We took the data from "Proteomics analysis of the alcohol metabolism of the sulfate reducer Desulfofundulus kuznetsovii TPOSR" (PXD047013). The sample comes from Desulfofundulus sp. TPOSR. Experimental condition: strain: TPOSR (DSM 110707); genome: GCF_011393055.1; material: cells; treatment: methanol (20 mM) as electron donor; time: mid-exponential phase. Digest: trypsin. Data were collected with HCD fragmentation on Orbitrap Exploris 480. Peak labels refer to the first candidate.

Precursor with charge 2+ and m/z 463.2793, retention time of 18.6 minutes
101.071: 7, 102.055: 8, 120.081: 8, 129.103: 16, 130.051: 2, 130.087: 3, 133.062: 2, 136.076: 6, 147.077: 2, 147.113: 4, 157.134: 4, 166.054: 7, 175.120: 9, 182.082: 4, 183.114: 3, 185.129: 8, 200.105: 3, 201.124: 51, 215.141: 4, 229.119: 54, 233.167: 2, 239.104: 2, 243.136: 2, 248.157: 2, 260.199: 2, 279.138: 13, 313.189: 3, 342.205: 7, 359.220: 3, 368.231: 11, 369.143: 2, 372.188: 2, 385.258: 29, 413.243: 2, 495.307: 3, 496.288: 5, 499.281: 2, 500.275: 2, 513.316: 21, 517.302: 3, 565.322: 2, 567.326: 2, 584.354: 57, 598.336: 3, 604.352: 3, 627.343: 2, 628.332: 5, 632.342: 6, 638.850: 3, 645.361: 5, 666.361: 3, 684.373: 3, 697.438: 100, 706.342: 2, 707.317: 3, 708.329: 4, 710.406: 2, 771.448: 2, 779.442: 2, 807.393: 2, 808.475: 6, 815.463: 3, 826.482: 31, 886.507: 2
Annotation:
mz,ion
101.071,Q immonium
102.055,E immonium
157.134,int LA-CO
175.120,y1
185.129,int LA
200.105,int AQ
201.124,a2
215.141,int EL-CO
229.119,b2
243.136,int EL
313.189,int LAQ
342.205,b3
368.231,y3-NH3
385.258,y3
413.243,b4
495.307,y4-H2O
496.288,y4-NH3
513.316,y4
567.326,y5-NH3
584.354,y5
697.438,y6
808.475,y7-H2O
826.482,y7
Peptide: VELAQPLR, 99%
Modifications: none
Precursor error: +5.2 ppm
Share of listed intensity explained: 74%
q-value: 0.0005
Peptide ends: one end was not made by the enzyme